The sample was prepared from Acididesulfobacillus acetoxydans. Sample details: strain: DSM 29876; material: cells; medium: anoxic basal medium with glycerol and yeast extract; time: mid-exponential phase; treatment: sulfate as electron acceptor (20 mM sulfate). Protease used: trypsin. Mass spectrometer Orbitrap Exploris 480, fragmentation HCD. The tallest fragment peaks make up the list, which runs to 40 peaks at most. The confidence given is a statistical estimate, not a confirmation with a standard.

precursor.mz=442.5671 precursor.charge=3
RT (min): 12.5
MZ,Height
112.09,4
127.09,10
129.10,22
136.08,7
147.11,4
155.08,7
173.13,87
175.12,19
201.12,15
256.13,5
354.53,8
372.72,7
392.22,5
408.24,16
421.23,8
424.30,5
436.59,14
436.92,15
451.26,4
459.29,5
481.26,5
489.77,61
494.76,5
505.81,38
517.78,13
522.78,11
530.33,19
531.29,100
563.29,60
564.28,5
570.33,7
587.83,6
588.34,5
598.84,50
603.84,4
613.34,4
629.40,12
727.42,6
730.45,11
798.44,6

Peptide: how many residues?
10 amino acid residues.

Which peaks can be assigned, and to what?
y(1) +R at 175.12; y(5) 2+ at 372.72; y(6) 2+ +A at 408.24; y(7) 2+ +Y at 489.77; y(8) 2+ +M(ox) at 563.29; b(2) +SL at 201.12; y(3)-NH3 at 451.26; y(6)-NH3 at 798.44; y(7)-NH3 2+ at 481.26; y(8)-CH4SO 2+ at 531.29; a(2) at 173.13; parent-CH4SO 3+ at 421.23; immonium R-NH3 at 112.09; immonium Y at 136.08

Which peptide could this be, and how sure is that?
SLM(ox)YAYIHRR (99%)

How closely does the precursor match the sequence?
Computed m/z 442.5643, giving +6.4 ppm error.

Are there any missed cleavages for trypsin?
Cleavage was missed after R9, for a total of 1.

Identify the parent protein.
Large ribosomal subunit protein bL20 (rplT, A0A8S0W1U9), residues 42 to 51.